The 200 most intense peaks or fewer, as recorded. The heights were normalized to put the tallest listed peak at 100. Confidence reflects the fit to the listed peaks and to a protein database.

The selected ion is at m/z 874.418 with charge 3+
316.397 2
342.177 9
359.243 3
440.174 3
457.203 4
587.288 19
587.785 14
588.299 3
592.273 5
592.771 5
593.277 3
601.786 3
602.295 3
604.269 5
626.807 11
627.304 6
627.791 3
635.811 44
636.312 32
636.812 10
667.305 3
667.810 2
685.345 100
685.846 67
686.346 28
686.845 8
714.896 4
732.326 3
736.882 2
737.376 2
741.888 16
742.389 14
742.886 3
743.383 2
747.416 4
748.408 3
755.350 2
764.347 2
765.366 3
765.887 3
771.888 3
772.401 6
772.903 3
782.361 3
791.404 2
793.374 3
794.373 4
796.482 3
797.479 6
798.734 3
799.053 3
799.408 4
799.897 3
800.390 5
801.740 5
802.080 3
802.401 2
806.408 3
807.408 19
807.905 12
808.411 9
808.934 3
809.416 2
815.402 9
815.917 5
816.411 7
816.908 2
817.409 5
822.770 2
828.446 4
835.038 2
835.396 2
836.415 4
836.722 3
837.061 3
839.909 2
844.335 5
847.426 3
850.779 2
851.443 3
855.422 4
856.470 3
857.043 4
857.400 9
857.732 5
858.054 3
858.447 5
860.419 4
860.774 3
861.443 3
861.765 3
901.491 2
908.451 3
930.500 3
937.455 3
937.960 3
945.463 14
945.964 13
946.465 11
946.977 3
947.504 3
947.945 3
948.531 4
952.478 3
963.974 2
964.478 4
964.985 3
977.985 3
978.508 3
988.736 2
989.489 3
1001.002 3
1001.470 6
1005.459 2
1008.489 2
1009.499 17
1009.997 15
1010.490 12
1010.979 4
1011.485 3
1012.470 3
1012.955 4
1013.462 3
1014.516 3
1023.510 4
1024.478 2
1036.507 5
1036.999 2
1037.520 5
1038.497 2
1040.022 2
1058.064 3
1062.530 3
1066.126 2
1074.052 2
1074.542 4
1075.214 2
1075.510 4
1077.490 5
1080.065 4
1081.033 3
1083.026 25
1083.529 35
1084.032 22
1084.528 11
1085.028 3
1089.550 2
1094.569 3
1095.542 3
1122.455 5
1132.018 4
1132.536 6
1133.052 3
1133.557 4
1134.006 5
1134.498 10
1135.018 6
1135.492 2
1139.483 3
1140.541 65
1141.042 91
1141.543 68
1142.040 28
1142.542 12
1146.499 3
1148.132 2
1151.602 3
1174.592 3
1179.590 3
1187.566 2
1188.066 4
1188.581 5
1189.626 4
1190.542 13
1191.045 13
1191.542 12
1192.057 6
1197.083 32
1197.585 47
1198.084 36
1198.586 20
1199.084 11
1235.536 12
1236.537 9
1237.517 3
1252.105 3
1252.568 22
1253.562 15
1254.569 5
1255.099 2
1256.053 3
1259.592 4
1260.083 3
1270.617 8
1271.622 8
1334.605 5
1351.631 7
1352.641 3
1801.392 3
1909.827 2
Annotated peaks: 342.177 b3+, 359.243 y3+, 440.174 b4-NH3+, 457.203 b4+, 587.288 y11++, 587.785 y11++ isotope, 604.269 b5+, 626.807 y12-H2O++, 627.304 y12-H2O++ isotope, 635.811 y12++, 636.312 y12++ isotope, 636.812 y12++ 2nd isotope, 685.345 y13++, 685.846 y13++ isotope, 686.346 y13++ 2nd isotope, 686.845 y13++ 3rd isotope, 732.326 b6+, 741.888 y14++, 742.389 y14++ isotope, 742.886 y14++ 2nd isotope, 743.383 y14++ 3rd isotope, 793.374 b13++, 807.408 y15++, 807.905 y15++ isotope, 808.411 y15++ 2nd isotope, 857.400 b15++, 908.451 y8+, 945.463 y17++, 945.964 y17++ isotope, 946.465 y17++ 2nd isotope, 1009.499 y18++, 1009.997 y18++ isotope, 1010.490 y18++ 2nd isotope, 1036.507 y10+, 1037.520 y10+ isotope, 1083.026 y19++, 1083.529 y19++ isotope, 1084.032 y19++ 2nd isotope, 1084.528 y19++ 3rd isotope, 1122.455 b9-NH3+, 1132.018 b20++, 1139.483 b9+, 1140.541 y20++, 1141.042 y20++ isotope, 1141.543 y20++ 2nd isotope, 1142.040 y20++ 3rd isotope, 1188.066 y21-H2O++, 1197.083 y21++, 1197.585 y21++ isotope, 1198.084 y21++ 2nd isotope, 1198.586 y21++ 3rd isotope, 1235.536 b10-NH3+, 1236.537 b10-NH3+ isotope, 1252.568 b10+, 1253.562 b10+ isotope, 1254.569 b10+ 2nd isotope, 1270.617 y12+, 1271.622 y12+ isotope, 1334.605 b11-NH3+, 1351.631 b11+, 1352.641 b11+ isotope
Peptide: NNLDFQEFMIVPHGAESFADALR (0.99)
PTMs: none | Intensity explained: 69% | Backbone bonds with an ion: 13 of 22 | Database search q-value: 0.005 | Specificity: one end was not made by the enzyme

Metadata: Sample details: organism: acid mine drainage microbial community; material: biofilm; time: time point 0; setting: laboratory bioreactor, 40 °C, aerobic. Peptides were produced with trypsin as the protease. Which instrument and fragmentation? LTQ Orbitrap Velos and CID.